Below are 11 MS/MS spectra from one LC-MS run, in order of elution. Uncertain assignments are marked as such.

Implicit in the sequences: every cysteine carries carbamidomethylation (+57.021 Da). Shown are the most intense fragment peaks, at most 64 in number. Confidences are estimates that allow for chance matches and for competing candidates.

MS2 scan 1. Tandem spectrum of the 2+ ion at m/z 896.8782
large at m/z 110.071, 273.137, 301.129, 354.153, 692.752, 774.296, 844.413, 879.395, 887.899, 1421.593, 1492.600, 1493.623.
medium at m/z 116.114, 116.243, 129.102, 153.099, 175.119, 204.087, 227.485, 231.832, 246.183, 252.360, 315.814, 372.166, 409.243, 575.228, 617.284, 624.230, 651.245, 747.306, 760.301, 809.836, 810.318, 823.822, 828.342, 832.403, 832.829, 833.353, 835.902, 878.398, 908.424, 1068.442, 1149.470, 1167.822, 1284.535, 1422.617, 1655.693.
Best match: HYAHTDCPGHADYVK, carrying a sodium ion in place of a proton (+21.982 Da) at an undetermined site (confidence 0.90)
Matched peaks: [(110.071, "immonium H"), (129.102, "y1-H2O"), (246.183, "y2"), (273.137, "a2"), (301.129, "b2"), (354.153, "b3-H2O"), (372.166, "b3"), (409.243, "y3"), (617.284, "y5"), (692.752, "b12^2+"), (774.296, "b13^2+"), (823.822, "b14^2+"), (828.342, "y14^2+"), (908.424, "y8"), (1068.442, "y9"), (1284.535, "y11"), (1421.593, "y12"), (1492.600, "y13"), (1655.693, "y14")]

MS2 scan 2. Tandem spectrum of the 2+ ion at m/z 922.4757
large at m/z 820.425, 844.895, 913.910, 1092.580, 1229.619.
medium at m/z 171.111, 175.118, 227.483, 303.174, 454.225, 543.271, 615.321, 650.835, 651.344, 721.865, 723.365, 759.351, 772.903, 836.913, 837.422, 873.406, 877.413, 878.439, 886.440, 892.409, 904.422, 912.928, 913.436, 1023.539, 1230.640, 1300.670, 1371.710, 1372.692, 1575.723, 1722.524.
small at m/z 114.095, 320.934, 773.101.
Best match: AVETAAAHGSKPNVYATR via the M+1 peak (confidence 0.99)
Matched peaks: [(171.111, "b2"), (175.118, "y1"), (454.225, "b5-H2O"), (543.271, "b6"), (615.321, "y11^2+"), (650.835, "y12^2+"), (721.865, "y14^2+"), (723.365, "y6"), (820.425, "y7"), (836.913, "y16^2+"), (837.422, "y16^2+ isotope"), (877.413, "b10-H2O"), (886.440, "y17^2+"), (913.436, "precursor-NH3^2+"), (1023.539, "b11"), (1092.580, "y10"), (1229.619, "y11"), (1300.670, "y12"), (1371.710, "y13")]

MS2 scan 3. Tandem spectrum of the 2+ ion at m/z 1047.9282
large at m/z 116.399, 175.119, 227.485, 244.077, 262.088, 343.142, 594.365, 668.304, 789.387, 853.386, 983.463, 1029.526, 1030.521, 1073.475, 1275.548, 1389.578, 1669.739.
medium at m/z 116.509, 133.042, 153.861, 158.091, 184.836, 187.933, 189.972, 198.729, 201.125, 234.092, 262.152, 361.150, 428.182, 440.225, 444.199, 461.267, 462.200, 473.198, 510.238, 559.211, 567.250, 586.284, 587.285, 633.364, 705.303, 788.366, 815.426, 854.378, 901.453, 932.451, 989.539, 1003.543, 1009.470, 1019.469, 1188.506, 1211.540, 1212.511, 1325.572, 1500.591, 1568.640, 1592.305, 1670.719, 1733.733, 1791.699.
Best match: CTVTDQNSDGYGQTGTM[Oxidation]SR via the M+1 peak (confidence 0.99)
Matched peaks: [(133.042, "a1"), (158.091, "y1-NH3"), (175.119, "y1"), (201.125, "TV internal"), (234.092, "a2"), (244.077, "b2-H2O"), (262.088, "b2"), (262.152, "y2"), (343.142, "b3-H2O"), (361.150, "b3"), (444.199, "b4-H2O"), (462.200, "b4"), (510.238, "y4"), (559.211, "b5-H2O"), (567.250, "y5"), (668.304, "y6"), (789.387, "y8-CH4SO"), (853.386, "y8"), (1009.470, "y10-CH4SO"), (1073.475, "y10"), (1188.506, "y11"), (1211.540, "y12-CH4SO"), (1275.548, "y12"), (1325.572, "y13-CH4SO"), (1389.578, "y13"), (1500.591, "y14-NH3"), (1733.733, "y16")]

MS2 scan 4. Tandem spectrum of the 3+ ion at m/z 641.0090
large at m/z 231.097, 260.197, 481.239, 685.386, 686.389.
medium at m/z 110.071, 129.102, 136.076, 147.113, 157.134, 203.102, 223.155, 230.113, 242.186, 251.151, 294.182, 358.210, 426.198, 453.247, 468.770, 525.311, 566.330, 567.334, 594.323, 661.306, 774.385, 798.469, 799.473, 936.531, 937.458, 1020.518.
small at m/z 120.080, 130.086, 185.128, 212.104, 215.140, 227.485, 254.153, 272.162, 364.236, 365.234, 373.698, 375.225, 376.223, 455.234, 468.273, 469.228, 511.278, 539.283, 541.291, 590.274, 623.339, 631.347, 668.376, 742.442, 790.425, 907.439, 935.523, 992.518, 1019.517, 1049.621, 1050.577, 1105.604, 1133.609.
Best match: ALSDHHIYLEGTLLKPN (confidence 0.90)
Matched peaks: [(110.071, "immonium H"), (136.076, "immonium Y"), (157.134, "a2"), (185.128, "b2"), (212.104, "y2-H2O"), (230.113, "y2"), (254.153, "b3-H2O"), (272.162, "b3"), (358.210, "y3"), (469.228, "b8^2+"), (661.306, "b6"), (742.442, "y7"), (774.385, "b7"), (937.458, "b8")]

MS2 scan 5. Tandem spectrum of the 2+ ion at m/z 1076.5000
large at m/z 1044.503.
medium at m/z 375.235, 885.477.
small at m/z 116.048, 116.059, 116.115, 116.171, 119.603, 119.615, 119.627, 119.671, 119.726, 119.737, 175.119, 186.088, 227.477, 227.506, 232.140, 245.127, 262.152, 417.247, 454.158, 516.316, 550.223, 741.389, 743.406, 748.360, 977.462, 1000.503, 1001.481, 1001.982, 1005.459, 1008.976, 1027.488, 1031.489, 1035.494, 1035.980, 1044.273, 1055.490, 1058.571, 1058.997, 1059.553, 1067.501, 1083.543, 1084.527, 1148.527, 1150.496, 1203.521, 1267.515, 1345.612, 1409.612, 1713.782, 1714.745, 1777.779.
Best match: GQVGGEINVEM[Oxidation]DAAPGVDLSR + a sodium ion in place of a proton (+21.982 Da) (site open) (confidence 0.40)
Matched peaks: [(175.119, "y1"), (186.088, "b2"), (245.127, "y2-NH3"), (262.152, "y2"), (375.235, "y3"), (550.223, "b6"), (743.406, "y7"), (885.477, "y9"), (977.462, "a10"), (1000.503, "y10"), (1005.459, "b10"), (1044.503, "precursor-CH4SO^2+"), (1067.501, "precursor-H2O^2+"), (1083.543, "y11-CH4SO"), (1203.521, "b12-CH4SO"), (1267.515, "b12"), (1409.612, "b14"), (1777.779, "b18")]

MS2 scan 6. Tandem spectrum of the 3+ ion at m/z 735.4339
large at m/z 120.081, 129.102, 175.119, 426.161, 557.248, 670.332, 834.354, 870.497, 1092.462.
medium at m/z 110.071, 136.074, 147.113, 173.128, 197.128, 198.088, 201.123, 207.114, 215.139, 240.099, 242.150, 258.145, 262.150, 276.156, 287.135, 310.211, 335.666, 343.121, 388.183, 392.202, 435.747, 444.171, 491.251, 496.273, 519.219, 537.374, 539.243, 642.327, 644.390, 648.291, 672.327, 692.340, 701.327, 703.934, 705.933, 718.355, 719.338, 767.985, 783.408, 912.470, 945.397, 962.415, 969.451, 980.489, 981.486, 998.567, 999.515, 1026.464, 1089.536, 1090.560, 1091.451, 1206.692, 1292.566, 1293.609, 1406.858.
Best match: [Delta:H(2)C(2)]-GGSDTLIKPVLVKPEGVLVEK (confidence 0.90)
Matched peaks: [(129.102, "y1-H2O"), (147.113, "y1"), (258.145, "y2-H2O"), (276.156, "y2"), (310.211, "PVL internal"), (343.121, "b4"), (426.161, "b5-H2O"), (435.747, "y8^2+"), (444.171, "b5"), (496.273, "PEGVL internal"), (537.374, "PVLVK internal"), (539.243, "b6-H2O"), (557.248, "b6"), (644.390, "y6"), (670.332, "b7"), (703.934, "y13^2+"), (767.985, "y14^2+"), (870.497, "y8"), (1206.692, "b12"), (1406.858, "y13")]

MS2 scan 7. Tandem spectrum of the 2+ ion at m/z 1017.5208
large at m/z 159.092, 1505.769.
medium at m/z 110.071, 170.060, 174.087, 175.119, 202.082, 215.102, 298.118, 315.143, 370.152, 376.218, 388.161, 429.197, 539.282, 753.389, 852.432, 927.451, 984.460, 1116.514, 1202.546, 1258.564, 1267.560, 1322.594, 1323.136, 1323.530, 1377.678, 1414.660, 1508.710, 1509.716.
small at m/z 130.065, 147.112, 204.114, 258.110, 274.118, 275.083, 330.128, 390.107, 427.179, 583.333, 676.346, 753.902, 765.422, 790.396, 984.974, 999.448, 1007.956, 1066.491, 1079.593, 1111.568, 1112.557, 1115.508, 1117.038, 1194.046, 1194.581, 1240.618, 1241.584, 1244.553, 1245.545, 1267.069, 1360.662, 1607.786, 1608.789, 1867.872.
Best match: VDVDVPDVDVKGPDWHLK via the M+1 peak (confidence 0.90)
Matched peaks: [(110.071, "immonium H"), (147.112, "y1"), (159.092, "immonium W"), (215.102, "b2"), (330.128, "DVD internal"), (427.179, "DVPD internal"), (429.197, "b4"), (583.333, "y4"), (753.389, "y13^2+"), (852.432, "y7"), (1079.593, "y9"), (1505.769, "y13")]

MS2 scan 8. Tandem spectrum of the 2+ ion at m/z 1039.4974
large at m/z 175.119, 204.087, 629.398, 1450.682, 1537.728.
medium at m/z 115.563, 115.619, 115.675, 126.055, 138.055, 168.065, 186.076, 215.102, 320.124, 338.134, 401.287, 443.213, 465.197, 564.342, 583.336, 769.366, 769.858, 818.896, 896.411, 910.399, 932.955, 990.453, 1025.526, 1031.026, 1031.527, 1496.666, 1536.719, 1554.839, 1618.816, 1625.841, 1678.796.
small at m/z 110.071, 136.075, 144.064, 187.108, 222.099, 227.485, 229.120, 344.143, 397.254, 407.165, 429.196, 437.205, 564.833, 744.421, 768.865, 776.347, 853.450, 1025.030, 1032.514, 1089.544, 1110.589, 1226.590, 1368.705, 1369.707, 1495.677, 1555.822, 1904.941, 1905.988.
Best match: VDIDVPDVDVHGPDWHLK + a sodium ion in place of a proton (+21.982 Da) (site open) (confidence 0.40)
Matched peaks: [(110.071, "immonium H"), (187.108, "a2"), (215.102, "b2"), (397.254, "y3"), (443.213, "b4"), (583.336, "y4"), (768.865, "y13^2+"), (776.347, "b7"), (990.453, "b9"), (1226.590, "b11"), (1495.677, "b14"), (1536.719, "y13")]

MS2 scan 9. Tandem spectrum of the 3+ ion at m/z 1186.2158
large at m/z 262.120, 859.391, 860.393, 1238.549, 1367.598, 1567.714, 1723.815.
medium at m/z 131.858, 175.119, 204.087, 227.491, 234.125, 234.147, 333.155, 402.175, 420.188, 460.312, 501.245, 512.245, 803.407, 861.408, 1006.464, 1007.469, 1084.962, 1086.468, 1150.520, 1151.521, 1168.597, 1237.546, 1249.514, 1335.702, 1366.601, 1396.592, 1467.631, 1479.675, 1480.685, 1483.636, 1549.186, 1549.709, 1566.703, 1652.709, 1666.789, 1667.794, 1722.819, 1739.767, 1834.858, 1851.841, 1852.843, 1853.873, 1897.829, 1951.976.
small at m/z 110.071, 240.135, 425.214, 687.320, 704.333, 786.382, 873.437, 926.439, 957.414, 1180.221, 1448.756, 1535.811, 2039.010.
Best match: KECENCDCLQGFQLTHSLGGGTGSGMGTLLISK via the M+1 peak (confidence 0.50); alternatively KECEN[Deamidated]CDCLQGFQLTHSLGGGTGSGMGTLLISK (confidence 0.05)
Matched peaks (best match): [(110.071, "immonium H"), (234.147, "y2"), (240.135, "b2-H2O"), (460.312, "y4"), (1180.221, "precursor-NH3^3+"), (1335.702, "y15"), (1448.756, "y16"), (1483.636, "b28-NH3^2+"), (1535.811, "y17")]

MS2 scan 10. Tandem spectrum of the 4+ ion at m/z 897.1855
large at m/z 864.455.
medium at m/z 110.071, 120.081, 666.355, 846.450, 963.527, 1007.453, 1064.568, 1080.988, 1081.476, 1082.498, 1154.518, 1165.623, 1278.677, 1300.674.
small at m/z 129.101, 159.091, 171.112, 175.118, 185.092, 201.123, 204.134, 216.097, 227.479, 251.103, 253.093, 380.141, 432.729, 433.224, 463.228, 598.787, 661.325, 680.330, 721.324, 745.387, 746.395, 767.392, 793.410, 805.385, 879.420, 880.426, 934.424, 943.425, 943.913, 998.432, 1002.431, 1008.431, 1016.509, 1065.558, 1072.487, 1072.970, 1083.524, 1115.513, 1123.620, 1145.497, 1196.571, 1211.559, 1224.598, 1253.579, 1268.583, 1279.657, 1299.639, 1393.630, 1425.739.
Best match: HDKEGLLSMANAGSNTN[Deamidated]GSQFFITTVPTPHLDGK (confidence 0.65); alternatively HDKEGLLSMANAGSN[Deamidated]TNGSQFFITTVPTPHLDGK (confidence 0.10)
Positional isomers that this scan does not fully resolve.
Matched peaks (best match): [(110.071, "immonium H"), (120.081, "immonium F"), (129.101, "y1-H2O"), (171.112, "GL internal"), (201.123, "LS internal"), (204.134, "y2"), (216.097, "NT internal"), (253.093, "b2"), (432.729, "y8^2+"), (463.228, "PHLD internal"), (598.787, "b11^2+"), (661.325, "PTPHLD internal"), (666.355, "y6"), (680.330, "b6"), (767.392, "y7"), (793.410, "b7"), (846.450, "y8-H2O"), (864.455, "y8"), (934.424, "b19-H2O^2+"), (943.425, "b19^2+"), (963.527, "y9"), (998.432, "b20-H2O^2+"), (1007.453, "b20^2+"), (1064.568, "y10"), (1072.487, "b21-NH3^2+"), (1080.988, "b21^2+"), (1145.497, "b22-H2O^2+"), (1154.518, "b22^2+"), (1165.623, "y11"), (1196.571, "b11"), (1393.630, "b14-H2O")]

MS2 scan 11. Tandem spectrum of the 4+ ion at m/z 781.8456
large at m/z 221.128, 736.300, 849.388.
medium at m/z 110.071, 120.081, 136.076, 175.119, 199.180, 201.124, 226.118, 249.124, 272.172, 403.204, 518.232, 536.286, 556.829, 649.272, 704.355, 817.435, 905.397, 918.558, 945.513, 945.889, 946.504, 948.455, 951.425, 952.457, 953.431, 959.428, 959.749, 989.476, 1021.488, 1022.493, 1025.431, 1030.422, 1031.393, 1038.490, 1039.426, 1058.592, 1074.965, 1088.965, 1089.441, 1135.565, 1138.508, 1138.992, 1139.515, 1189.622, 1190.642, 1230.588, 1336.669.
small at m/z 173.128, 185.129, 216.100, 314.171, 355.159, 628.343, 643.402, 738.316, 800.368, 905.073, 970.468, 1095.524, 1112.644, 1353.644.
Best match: TFYDAELAQMQTHISDTSVVLSMDNNR with a calcium ion in place of two protons (+37.947 Da); the site is not settled (confidence 0.40)
Matched peaks: [(110.071, "immonium H"), (120.081, "immonium F"), (136.076, "immonium Y"), (173.128, "IS-CO internal"), (175.119, "y1"), (185.129, "LA internal"), (201.124, "IS internal"), (221.128, "a2"), (249.124, "b2"), (314.171, "AEL internal"), (403.204, "y3"), (518.232, "y4"), (649.272, "y5"), (736.300, "y6"), (738.316, "y13^2+"), (849.388, "y7"), (905.073, "y24^3+"), (905.397, "y16-NH3^2+"), (948.455, "y8"), (959.428, "y25^3+"), (1030.422, "b18-H2O^2+"), (1039.426, "b18^2+"), (1088.965, "b19^2+"), (1138.508, "b20^2+")]

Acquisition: Sampled organism(s): Bos taurus. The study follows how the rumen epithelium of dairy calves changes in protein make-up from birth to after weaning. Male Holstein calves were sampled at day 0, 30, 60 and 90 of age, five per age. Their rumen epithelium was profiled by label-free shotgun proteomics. Rumen epithelium ground in liquid nitrogen, lysed in urea buffer, reduced, alkylated, acetone precipitated, trypsin digested and C18 desalted. Label-free nanoLC-MS/MS on a C18 column with a Q Exactive HF, data-dependent top-40 HCD. Recorded for this sample: strain: Holstein; material: rumen epithelium. Peptides were generated by digestion with trypsin. Fragment spectra were generated by HCD and measured on Q Exactive HF.